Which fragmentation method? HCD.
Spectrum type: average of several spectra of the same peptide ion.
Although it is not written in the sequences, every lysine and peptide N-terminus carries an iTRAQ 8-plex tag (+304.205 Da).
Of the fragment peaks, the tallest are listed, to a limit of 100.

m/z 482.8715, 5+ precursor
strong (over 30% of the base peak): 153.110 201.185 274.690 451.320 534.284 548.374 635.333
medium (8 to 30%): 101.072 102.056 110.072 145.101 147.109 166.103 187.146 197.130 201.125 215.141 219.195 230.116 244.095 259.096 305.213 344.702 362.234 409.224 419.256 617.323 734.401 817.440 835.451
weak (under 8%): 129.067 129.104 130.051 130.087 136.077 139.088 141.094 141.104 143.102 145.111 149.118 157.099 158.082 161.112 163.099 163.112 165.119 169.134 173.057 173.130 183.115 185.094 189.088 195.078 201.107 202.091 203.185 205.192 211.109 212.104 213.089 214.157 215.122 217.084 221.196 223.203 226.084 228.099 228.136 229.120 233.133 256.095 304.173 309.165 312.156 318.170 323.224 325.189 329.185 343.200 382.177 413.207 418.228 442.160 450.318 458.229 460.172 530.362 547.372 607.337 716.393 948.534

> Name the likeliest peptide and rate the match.
GGDTVTLNETDLTQIPK, secure, 99%

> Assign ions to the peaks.
101.072 Imm-Q | 102.056 Imm-E | 173.057 int. GD | 173.130 int. TV-CO | 183.115 int. TV-H2O | 187.146 int. TL-CO | 189.088 int. DT-CO | 197.130 int. TL-H2O | 201.125 int. TV | 212.104 int. TQ-H2O | 215.141 int. TL | 217.084 int. DT | 226.084 int. NE-H2O | 228.136 int. LN | 229.120 int. DL | 230.116 int. TQ | 244.095 int. NE | 274.690 y2 2+ | 305.213 tag ion | 325.189 int. LTQ-H2O | 329.185 int. TLN | 343.200 int. LTQ | 362.234 b1 | 419.256 b2 | 451.320 y1 | 458.229 int. TLNE | 460.172 int. NETD | 530.362 y2-H2O | 534.284 b3 | 548.374 y2 | 607.337 a4 | 617.323 b4-H2O | 635.333 b4 | 716.393 b5-H2O | 734.401 b5 | 817.440 b6-H2O | 835.451 b6 | 948.534 b7

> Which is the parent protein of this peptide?
Acid stress chaperone HdeB (hdeB, P0AET2), residues 66 to 82.

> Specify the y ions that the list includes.
y1 and y2.

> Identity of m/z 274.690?
mz=274.690; ion=y2 2+; description=the last 2 residues (PK), charge 2+

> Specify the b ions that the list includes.
b1, b2, b3, b4, b5, b6 and b7.